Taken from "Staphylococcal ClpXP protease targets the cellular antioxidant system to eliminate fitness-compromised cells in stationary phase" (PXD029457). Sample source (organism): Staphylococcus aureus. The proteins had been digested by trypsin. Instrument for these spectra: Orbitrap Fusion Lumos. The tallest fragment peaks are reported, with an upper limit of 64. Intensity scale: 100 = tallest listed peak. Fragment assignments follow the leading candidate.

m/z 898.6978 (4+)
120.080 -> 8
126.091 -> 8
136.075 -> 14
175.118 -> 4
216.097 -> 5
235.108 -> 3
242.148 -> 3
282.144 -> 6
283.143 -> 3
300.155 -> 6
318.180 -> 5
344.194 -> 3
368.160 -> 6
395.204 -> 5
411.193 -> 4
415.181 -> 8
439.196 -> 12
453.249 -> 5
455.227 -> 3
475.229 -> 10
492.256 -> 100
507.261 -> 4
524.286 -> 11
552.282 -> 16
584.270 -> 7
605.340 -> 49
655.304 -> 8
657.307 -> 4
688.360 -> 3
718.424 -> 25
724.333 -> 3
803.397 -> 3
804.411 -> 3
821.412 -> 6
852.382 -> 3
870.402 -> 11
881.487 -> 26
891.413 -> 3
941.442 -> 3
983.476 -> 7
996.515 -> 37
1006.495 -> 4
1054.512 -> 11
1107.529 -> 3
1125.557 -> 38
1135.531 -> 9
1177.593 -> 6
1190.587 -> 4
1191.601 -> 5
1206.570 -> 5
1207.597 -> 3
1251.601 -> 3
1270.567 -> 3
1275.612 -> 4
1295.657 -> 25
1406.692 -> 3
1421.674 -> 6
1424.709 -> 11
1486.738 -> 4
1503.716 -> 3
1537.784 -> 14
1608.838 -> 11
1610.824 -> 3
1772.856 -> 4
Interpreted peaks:
* 492.256 = y4+
* 605.340 = y5+
* 1125.557 = y9+
* 996.515 = y8+
* 881.487 = y7+
* 718.424 = y6+
* 1295.657 = y10+
* 552.282 = b5+
* 136.075 = Imm-Y
* 1537.784 = y12+
* 439.196 = int GFYA
* 1424.709 = y11+
* 524.286 = a5+
* 1608.838 = y13+
* 475.229 = y4-NH3+
* 1135.531 = b11+
* 415.181 = int K[+42.0106]ED
* 126.091 = Imm-K(ac)-NH3
* 120.080 = Imm-F
* 584.270 = int PTAGQE
* 821.412 = b8+
* 368.160 = int GFY
* 1421.674 = b14+
* 282.144 = int EK[+42.0106]-H2O
* 300.155 = int EK[+42.0106]
* 318.180 = b3+
* 1206.570 = b12+
* 395.204 = y3+
* 216.097 = int SQ
* 175.118 = y1+
* 1006.495 = b10+
* 1275.612 = b13-H2O+
* 455.227 = int PTAGQ
* 1406.692 = y11-H2O+
* 803.397 = b8-H2O+
* 1107.529 = y9-H2O+
* 235.108 = int YA
* 242.148 = int QL
Putative peptide: LGFYAPTAGQEASQLASQYALEK[+42.0106]EDYILPGYR (confidence 0.90)
Modifications: acetylation on K23 | Molecular formula: C164H243N39O52 | Error: +1.4 ppm | Explained intensity: 82% | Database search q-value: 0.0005 | Precursor neutral mass: 3590.762 Da